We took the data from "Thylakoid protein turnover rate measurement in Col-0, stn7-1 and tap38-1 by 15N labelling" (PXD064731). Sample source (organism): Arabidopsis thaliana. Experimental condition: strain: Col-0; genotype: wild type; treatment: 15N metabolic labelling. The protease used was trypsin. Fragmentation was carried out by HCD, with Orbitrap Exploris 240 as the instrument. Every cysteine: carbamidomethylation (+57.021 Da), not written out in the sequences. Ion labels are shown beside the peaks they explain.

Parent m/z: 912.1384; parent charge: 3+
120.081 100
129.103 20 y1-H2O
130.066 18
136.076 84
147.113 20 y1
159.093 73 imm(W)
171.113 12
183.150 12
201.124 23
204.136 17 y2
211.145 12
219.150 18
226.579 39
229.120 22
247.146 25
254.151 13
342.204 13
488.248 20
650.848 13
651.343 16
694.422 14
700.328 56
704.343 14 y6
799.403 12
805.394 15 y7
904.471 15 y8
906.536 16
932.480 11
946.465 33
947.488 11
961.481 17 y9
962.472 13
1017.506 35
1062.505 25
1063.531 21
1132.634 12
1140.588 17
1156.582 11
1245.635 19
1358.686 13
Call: WAM[Oxidation]LATLGAITVEWLTGVTWQDAGK
How sure: 0.90
Next best: none found
Elemental formula: C126H192N30O36S
Backbone bonds with an ion: 6 of 24
Order not shown by the fragments: W1-T16, W20-A23